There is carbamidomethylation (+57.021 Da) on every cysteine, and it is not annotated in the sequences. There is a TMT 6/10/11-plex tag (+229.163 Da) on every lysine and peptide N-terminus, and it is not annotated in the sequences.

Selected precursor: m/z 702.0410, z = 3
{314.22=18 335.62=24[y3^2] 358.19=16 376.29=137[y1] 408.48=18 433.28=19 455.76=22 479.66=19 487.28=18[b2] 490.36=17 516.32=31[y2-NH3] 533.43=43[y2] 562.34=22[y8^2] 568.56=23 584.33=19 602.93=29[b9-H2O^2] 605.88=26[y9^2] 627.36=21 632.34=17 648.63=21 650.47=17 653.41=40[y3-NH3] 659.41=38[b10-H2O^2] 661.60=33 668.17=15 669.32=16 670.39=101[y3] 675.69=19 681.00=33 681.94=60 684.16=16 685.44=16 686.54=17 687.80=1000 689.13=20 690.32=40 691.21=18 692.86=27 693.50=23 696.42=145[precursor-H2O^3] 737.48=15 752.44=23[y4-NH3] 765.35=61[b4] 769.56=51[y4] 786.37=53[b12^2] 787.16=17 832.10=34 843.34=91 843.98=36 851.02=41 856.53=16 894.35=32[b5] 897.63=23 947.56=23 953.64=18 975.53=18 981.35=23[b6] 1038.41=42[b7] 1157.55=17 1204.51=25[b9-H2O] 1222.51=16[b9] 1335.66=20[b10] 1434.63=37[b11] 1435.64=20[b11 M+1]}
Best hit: QEYDESGPSIVHR[Deamidated]K - 90%
PTMs: citrullination on R13; Elemental formula: C86[13C]8H148N22[15N]2O30; Precursor mass error: +0.4 ppm; Explained intensity: 35%; Bond coverage: 10 of 13; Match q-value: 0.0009; Residues whose order the peaks leave open: Q1-E2, Y3-D4, P8-S9

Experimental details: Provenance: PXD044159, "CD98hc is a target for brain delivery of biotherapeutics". The sample was taken from Homo sapiens. The proteins were cleaved with trypsin. Spectra from Orbitrap Fusion, fragmentation method CID. The fragment scans are low resolution (about ±0.5 m/z).